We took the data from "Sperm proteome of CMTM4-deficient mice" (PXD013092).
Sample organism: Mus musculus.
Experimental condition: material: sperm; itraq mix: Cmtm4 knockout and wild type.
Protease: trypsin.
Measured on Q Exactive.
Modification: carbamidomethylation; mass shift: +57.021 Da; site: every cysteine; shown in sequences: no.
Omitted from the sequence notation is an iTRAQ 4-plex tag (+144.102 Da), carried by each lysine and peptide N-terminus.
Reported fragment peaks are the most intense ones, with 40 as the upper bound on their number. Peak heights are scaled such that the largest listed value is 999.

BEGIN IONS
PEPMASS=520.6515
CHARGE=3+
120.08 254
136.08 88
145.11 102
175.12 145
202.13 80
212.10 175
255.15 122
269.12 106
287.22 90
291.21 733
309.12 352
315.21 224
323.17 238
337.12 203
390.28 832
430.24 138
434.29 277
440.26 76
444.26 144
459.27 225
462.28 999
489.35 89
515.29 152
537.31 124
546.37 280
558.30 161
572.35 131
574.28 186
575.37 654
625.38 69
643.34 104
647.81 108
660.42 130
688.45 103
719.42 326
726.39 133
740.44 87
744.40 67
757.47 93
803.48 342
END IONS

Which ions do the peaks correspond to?
291.21 is y1, 390.28 is y2, 489.35 is y3, 546.37 is y4, 660.42 is y5, 757.47 is y6, 202.13 is b1, 315.21 is b2, 462.28 is b3, 575.37 is b4, 688.45 is b5, 803.48 is b6, 740.44 is y6-NH3, 287.22 is a2, 434.29 is a3, 212.10 is internal-PN, 269.12 is internal-PNG, 120.08 is imm(F), 145.11 is intact tag

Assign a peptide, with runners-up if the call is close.
GLFIIDPNGVVK (prob. 99%)